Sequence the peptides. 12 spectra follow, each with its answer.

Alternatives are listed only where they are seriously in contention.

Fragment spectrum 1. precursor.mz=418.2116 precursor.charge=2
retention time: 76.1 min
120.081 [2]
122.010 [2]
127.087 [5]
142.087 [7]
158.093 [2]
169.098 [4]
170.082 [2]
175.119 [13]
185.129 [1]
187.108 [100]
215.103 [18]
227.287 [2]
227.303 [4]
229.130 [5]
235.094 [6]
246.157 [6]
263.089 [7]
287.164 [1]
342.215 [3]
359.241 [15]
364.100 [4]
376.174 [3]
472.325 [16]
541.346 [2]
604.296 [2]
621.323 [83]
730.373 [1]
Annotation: 175.12 [y1 +R]; 246.16 [y2 +A]; 359.24 [y3 +L]; 472.33 [y4 +L]; 621.32 [y5 +C[Methylthio]]; 215.10 [b2 +DV]; 364.10 [b3 +C[Methylthio]]; 158.09 [y1-NH3]; 229.13 [y2-NH3]; 342.22 [y3-NH3]; 604.30 [y5-NH3]; 187.11 [a2]; 185.13 [internal-LA]; 235.09 [internal-C[Methylthio]L-CO]; 263.09 [internal-C[Methylthio]L]; 376.17 [internal-C[Methylthio]LL]
Shortlist:
- DVC[Methylthio]LLAR 99%
Mods: methylthio (MMTS) blocking on C3
Elemental formula: C34H62N10O10S2
Order not fixed by the main ion series: D1-V2

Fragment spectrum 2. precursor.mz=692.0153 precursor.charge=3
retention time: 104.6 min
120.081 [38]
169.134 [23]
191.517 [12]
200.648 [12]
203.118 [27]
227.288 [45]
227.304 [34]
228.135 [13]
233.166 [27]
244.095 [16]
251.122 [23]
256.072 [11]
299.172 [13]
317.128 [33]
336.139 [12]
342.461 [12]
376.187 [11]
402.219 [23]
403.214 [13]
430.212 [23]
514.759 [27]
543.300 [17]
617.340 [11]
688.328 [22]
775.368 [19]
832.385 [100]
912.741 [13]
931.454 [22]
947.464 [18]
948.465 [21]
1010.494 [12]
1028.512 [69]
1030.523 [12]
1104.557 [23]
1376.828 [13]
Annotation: 688.33 [y6]; 775.37 [y7 +S]; 832.39 [y8 +G]; 931.45 [y9 +V]; 1028.51 [y10 +P]; 514.76 [y10 2+]; 317.13 [b3 +MAN]; 430.21 [b4 +I]; 543.30 [b5 +I]; 1010.49 [y10-H2O]; 402.22 [a4]; 228.14 [internal-NI]; 244.10 [internal-DQ]; 299.17 [internal-ANI]; 376.19 [internal-FLD]; 120.08 [immonium F]
Shortlist:
- MANIIFLDQPVGSGFSYSK 90%
Mods: none
Elemental formula: C95H144N22O28S
Order not fixed by the main ion series: M1-N3, F6-Q9, G14-K19

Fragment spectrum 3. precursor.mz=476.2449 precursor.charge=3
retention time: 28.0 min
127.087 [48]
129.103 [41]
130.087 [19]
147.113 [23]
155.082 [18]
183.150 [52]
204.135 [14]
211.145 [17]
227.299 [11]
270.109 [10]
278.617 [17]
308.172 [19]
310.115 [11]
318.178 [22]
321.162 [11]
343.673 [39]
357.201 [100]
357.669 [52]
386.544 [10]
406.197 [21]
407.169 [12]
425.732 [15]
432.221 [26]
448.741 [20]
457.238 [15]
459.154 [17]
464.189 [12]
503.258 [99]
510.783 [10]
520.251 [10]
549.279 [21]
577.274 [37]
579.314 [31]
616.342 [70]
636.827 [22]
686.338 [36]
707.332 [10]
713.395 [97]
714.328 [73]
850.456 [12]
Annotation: 147.11 [y1 +K]; 204.14 [y2 +G]; 318.18 [y4 +GG]; 432.22 [y5 +N]; 503.26 [y6 +A]; 616.34 [y7 +L]; 713.40 [y8 +P]; 357.20 [y8 2+]; 850.46 [y9 +H]; 425.73 [y9 2+]; 510.78 [y11 2+ +GI]; 579.31 [y12 2+ +H]; 386.54 [y12 3+]; 636.83 [y13 2+ +D]; 457.24 [y14 3+ +P]; 155.08 [b2 +GP]; 270.11 [b3 +D]; 407.17 [b4 +H]; 464.19 [b5 +G]; 577.27 [b6 +I]; 714.33 [b7 +H]; 357.67 [b7 2+]; 406.20 [b8 2+ +P]; 129.10 [y1-H2O]; 130.09 [y1-NH3]; 127.09 [a2]; 549.28 [a6]; 686.34 [a7]; 183.15 [internal-PL-CO]; 211.15 [internal-PL]; 308.17 [internal-HGI]; 310.12 [internal-DHG]; 520.25 [internal-PDHGI]
Shortlist:
- GPDHGIHPLANGGGK 99%
Mods: none
Elemental formula: C61H95N21O19
Order not fixed by the main ion series: none

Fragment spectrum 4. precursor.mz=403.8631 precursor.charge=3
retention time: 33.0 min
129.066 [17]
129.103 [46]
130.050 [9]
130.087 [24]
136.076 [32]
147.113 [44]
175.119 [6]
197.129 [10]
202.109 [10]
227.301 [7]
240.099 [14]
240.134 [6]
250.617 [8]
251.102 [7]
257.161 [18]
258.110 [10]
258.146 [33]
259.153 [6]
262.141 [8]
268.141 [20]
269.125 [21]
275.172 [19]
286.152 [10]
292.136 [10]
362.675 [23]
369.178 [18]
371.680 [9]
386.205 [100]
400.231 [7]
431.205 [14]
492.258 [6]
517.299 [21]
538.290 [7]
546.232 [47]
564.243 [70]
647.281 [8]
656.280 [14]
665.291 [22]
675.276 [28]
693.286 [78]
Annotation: 147.11 [y1 +K]; 275.17 [y2 +Q]; 517.30 [y4 +IE]; 259.15 [y4 2+]; 286.15 [b2 +ER]; 564.24 [b4 +YD]; 693.29 [b5 +E]; 129.10 [y1-H2O]; 130.09 [y1-NH3]; 257.16 [y2-H2O]; 258.15 [y2-NH3]; 386.21 [y3-H2O]; 268.14 [b2-H2O]; 269.13 [b2-NH3]; 431.21 [b3-H2O]; 546.23 [b4-H2O]; 675.28 [b5-H2O]; 665.29 [a5]; 240.10 [internal-EQ-H2O]; 258.11 [internal-EQ]; 136.08 [immonium Y]
Shortlist:
- ERYDEIEQK 99%
Mods: none
Elemental formula: C51H80N14O20
Order not fixed by the main ion series: E1-R2, Y3-D4, I6-E7

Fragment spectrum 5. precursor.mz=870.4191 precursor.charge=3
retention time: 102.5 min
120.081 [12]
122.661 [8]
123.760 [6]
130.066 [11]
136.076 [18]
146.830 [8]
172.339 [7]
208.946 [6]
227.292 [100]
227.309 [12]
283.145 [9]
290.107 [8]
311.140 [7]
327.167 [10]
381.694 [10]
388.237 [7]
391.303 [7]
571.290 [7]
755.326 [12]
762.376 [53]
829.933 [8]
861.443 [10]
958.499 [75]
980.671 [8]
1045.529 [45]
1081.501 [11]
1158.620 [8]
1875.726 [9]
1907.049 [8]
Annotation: 762.38 [y7]; 381.69 [y7 2+]; 861.44 [y8 +V]; 958.50 [y9 +P]; 1045.53 [y10 +S]; 1158.62 [y11 +I]; 311.14 [b2 +YF]; 755.33 [b6]; 283.15 [a2]; 327.17 [internal-PAAS]; 571.29 [internal-PWSIS]; 120.08 [immonium F]; 136.08 [immonium Y]
Shortlist:
- YFSDELPAASPWSISPVPTSSSQR 90%
Mods: none
Elemental formula: C117H173N29O39
Order not fixed by the main ion series: Y1-F2, S3-L6, P7-S13, P18-R24

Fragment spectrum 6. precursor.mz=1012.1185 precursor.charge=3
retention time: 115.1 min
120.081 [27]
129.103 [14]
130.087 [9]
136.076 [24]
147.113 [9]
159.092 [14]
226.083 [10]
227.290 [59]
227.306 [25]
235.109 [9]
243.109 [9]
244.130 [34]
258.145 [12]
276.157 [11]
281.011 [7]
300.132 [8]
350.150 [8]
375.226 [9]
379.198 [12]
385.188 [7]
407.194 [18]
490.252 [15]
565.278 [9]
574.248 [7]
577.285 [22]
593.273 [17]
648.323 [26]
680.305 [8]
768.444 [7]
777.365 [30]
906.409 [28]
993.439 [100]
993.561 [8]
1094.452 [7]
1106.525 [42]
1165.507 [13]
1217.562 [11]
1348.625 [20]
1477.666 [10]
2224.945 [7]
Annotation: 147.11 [y1 +K]; 276.16 [y2 +E]; 375.23 [y3 +V]; 490.25 [y4 +D]; 577.29 [y5 +S]; 648.32 [y6 +A]; 777.37 [y7 +E]; 906.41 [y8 +E]; 993.44 [y9 +S]; 1106.53 [y10 +L]; 1348.63 [y12 +NQ]; 1477.67 [y13 +E]; 244.13 [b3 +SGV]; 407.19 [b4 +Y]; 593.27 [b5 +W]; 680.31 [b6 +S]; 1165.51 [b10]; 129.10 [y1-H2O]; 130.09 [y1-NH3]; 258.15 [y2-H2O]; 1217.56 [y11-NH3]; 379.20 [a4]; 565.28 [a5]; 235.11 [internal-SF]; 243.11 [internal-NQ]; 300.13 [internal-NNA]; 350.15 [internal-YW]; 120.08 [immonium F]; 136.08 [immonium Y]; 159.09 [immonium W]
Shortlist:
- SGVYWSWNNASASFENQLSEEASDVEK 99%
Mods: none
Elemental formula: C132H188N34O49
Order not fixed by the main ion series: S1-V3, W7-A10, S11-F14, N16-Q17

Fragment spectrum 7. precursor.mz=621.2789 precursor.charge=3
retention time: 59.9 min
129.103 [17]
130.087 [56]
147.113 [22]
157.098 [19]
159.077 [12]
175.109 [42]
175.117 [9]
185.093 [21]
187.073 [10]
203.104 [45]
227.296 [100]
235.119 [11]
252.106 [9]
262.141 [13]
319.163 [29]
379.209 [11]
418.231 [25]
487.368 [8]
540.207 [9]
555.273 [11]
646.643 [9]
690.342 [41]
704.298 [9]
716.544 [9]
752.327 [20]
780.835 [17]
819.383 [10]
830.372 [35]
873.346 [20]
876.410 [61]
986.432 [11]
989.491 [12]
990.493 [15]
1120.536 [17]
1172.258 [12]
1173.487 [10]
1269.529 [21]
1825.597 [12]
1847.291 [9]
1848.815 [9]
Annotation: 147.11 [y1 +K]; 262.14 [y2 +D]; 319.16 [y3 +G]; 418.23 [y4 +V]; 690.34 [y7 +GSQ]; 819.38 [y8 +E]; 876.41 [y9 +G]; 989.49 [y10 +L]; 1120.54 [y11 +M]; 1269.53 [y12 +C[Methylthio]]; 752.33 [y14 2+ +PH]; 780.84 [y15 2+ +G]; 830.37 [y16 2+ +V]; 203.10 [b2 +TT]; 873.35 [b8]; 986.43 [b9 +L]; 129.10 [y1-H2O]; 130.09 [y1-NH3]; 185.09 [b2-H2O]; 175.11 [a2]; 157.10 [internal-VG]; 159.08 [internal-GE-CO]; 187.07 [internal-GE]; 235.12 [internal-PH]; 990.49 [y10 iso1]
Shortlist:
- TTVGPHC[Methylthio]MLGEGSQVGDK 99%
Mods: methylthio (MMTS) blocking on C7
Elemental formula: C75H124N22O27S3
Order not fixed by the main ion series: P5-H6, G12-Q14

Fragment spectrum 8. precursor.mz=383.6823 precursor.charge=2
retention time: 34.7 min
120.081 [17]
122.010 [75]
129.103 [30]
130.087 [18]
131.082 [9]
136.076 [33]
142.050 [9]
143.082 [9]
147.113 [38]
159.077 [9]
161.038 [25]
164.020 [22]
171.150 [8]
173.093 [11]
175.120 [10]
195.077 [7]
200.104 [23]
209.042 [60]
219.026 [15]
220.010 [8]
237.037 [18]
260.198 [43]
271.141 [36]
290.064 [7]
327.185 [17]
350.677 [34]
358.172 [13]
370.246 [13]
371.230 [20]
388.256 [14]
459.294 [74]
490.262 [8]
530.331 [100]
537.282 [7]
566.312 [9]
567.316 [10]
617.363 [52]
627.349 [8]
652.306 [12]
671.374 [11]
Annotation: 147.11 [y1 +K]; 260.20 [y2 +L]; 388.26 [y3 +Q]; 459.29 [y4 +A]; 530.33 [y5 +A]; 617.36 [y6 +S]; 237.04 [b2 +C[Methylthio]S]; 129.10 [y1-H2O]; 130.09 [y1-NH3]; 370.25 [y3-H2O]; 371.23 [y3-NH3]; 219.03 [b2-H2O]; 290.06 [b3-H2O]; 122.01 [a1]; 209.04 [a2]; 131.08 [internal-SA-CO]; 143.08 [internal-AA]; 159.08 [internal-SA]; 200.10 [internal-AQ]; 271.14 [internal-AAQ]; 358.17 [internal-SAAQ]
Shortlist:
- C[Methylthio]SAAQLK 99%
Mods: methylthio (MMTS) blocking on C1
Elemental formula: C30H55N9O10S2
Order not fixed by the main ion series: none

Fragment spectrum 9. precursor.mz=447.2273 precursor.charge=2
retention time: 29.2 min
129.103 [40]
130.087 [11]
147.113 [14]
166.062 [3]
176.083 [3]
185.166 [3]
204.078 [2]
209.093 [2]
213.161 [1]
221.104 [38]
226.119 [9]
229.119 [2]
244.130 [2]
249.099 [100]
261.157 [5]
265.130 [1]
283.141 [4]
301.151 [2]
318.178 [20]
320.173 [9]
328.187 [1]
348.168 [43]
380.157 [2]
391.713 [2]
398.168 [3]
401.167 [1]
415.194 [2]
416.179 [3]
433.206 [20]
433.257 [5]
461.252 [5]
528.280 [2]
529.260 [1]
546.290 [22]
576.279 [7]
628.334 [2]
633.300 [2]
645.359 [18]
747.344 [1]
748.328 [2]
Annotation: 147.11 [y1 +K]; 261.16 [y2 +N]; 318.18 [y3 +G]; 433.21 [y4 +D]; 546.29 [y5 +I]; 645.36 [y6 +V]; 391.71 [y7 2+ +H]; 249.10 [b2 +[Gln->pyro-Glu]-QH]; 348.17 [b3 +V]; 461.25 [b4 +I]; 576.28 [b5 +D]; 633.30 [b6 +G]; 747.34 [b7 +N]; 129.10 [y1-H2O]; 130.09 [y1-NH3]; 244.13 [y2-NH3]; 301.15 [y3-NH3]; 415.19 [y4-H2O]; 416.18 [y4-NH3]; 528.28 [y5-H2O]; 529.26 [y5-NH3]; 628.33 [y6-NH3]; 221.10 [a2]; 320.17 [a3]; 433.26 [a4]; 185.17 [internal-VI-CO]; 213.16 [internal-VI]; 229.12 [internal-ID]; 328.19 [internal-VID]
Shortlist:
- [Gln->pyro-Glu]-QHVIDGNK 99%
Mods: cyclisation to pyroglutamate on the N-terminus
Elemental formula: C38H60N12O13
Order not fixed by the main ion series: none

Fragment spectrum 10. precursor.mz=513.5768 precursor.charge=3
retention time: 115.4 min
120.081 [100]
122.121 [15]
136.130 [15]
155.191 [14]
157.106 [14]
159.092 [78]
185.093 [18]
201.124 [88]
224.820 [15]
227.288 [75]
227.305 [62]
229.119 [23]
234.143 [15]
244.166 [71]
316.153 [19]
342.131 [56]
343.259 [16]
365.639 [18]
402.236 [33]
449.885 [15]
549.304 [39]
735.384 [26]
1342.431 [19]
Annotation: 244.17 [y2 +PK]; 402.24 [y4 +SA]; 549.30 [y5 +F]; 735.38 [y6 +W]; 229.12 [b2 +DL]; 316.15 [b3 +S]; 201.12 [a2]; 185.09 [internal-SP]; 342.13 [internal-PED]; 120.08 [immonium F]; 159.09 [immonium W]
Shortlist:
- DLSPEDFWFSAPK 99%
Mods: none
Elemental formula: C73H99N15O22
Order not fixed by the main ion series: D1-L2, P4-F7, S10-A11, P12-K13

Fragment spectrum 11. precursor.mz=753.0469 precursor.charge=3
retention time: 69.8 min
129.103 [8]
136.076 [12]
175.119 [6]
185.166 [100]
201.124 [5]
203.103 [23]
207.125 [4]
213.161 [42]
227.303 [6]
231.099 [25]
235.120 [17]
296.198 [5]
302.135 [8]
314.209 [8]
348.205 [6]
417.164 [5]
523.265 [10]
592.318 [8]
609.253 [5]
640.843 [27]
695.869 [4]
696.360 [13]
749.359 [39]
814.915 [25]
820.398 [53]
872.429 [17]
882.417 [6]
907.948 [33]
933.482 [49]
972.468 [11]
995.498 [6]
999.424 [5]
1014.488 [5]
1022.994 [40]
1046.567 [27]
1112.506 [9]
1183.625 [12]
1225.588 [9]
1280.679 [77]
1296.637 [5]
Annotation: 175.12 [y1 +R]; 523.27 [y4 +QGY]; 749.36 [y6 +PE]; 820.40 [y7 +A]; 933.48 [y8 +I]; 1046.57 [y9 +L]; 1183.63 [y10 +H]; 592.32 [y10 2+]; 1280.68 [y11 +P]; 640.84 [y11 2+]; 814.92 [y14 2+ +GYQ]; 872.43 [y15 2+ +D]; 907.95 [y16 2+ +A]; 972.47 [y17 2+ +E]; 1022.99 [y18 2+ +T]; 213.16 [b2 +LV]; 314.21 [b3 +T]; 695.87 [y12-H2O 2+]; 696.36 [y12-NH3 2+]; 1014.49 [y18-NH3 2+]; 296.20 [b3-H2O]; 185.17 [a2]; 201.12 [internal-VT]; 203.10 [internal-TE-CO]; 207.13 [internal-PH-CO]; 231.10 [internal-TE]; 235.12 [internal-PH]; 302.14 [internal-TEA]; 348.21 [internal-PHL]; 417.16 [internal-TEAD]; 136.08 [immonium Y]
Shortlist:
- LVTEADGYQPHLIAPEQGYR 99%
Mods: none
Elemental formula: C101H153N27O32
Order not fixed by the main ion series: L1-V2, G7-Q9, P15-E16, Q17-Y19

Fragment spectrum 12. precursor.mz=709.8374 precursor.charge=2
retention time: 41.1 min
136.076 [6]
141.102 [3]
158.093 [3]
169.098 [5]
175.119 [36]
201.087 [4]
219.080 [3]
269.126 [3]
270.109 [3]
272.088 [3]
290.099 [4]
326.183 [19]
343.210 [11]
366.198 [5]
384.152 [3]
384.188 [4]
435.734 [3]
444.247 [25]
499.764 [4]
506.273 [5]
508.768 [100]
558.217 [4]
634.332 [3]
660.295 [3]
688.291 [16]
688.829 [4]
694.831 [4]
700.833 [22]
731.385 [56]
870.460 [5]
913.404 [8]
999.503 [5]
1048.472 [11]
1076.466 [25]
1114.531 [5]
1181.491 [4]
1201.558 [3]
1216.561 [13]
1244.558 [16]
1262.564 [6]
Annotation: 175.12 [y1 +R]; 343.21 [y3 +PA]; 506.27 [y4 +Y]; 634.33 [y6 +GA]; 731.39 [y7 +P]; 366.20 [y7 2+]; 444.25 [y8 2+ +R]; 508.77 [y9 2+ +E]; 201.09 [b2 +[Acetyl]-AS]; 688.29 [b6]; 913.40 [b9 +PGA]; 1076.47 [b10 +Y]; 1244.56 [b12 +PA]; 158.09 [y1-NH3]; 326.18 [y3-NH3]; 870.46 [y8-NH3]; 435.73 [y8-NH3 2+]; 999.50 [y9-NH3]; 499.76 [y9-H2O 2+]; 1114.53 [y10-NH3]; 1201.56 [y11-NH3]; 270.11 [b3-H2O]; 660.30 [a6]; 1048.47 [a10]; 1216.56 [a12]; 700.83 [precursor-H2O 2+]; 141.10 [internal-PA-CO]; 169.10 [internal-PA]; 272.09 [internal-SSD-H2O]; 290.10 [internal-SSD]; 136.08 [immonium Y]
Shortlist:
- [Acetyl]-ASSDERPGAYPAR 99%
Mods: acetylation on the N-terminus
Elemental formula: C59H91N19O22
Order not fixed by the main ion series: A1-S2, S3-D4, G8-A9, P11-A12

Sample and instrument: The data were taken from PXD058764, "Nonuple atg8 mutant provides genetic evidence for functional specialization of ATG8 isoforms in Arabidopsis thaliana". The sample was sourced from Arabidopsis thaliana. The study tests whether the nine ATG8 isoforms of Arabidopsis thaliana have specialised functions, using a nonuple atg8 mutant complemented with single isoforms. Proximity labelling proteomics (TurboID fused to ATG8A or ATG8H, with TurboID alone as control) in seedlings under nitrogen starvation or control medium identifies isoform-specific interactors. Seedlings in ½ MS or nitrogen-free ½ MS overnight, 50 µM biotin 1 h; streptavidin pull-down, on-bead trypsin digestion; nanoLC C18 120 min gradient, Orbitrap Exploris 480 DDA with FAIMS (CV −45/−60/−75 V). Experimental condition: strain: Col-0; material: seedlings, 7-day-old; extract: streptavidin pull-down of biotinylated proteins, on-bead trypsin digest. The digesting enzyme was trypsin. Mass spectrometer Orbitrap Exploris 480, fragmentation HCD.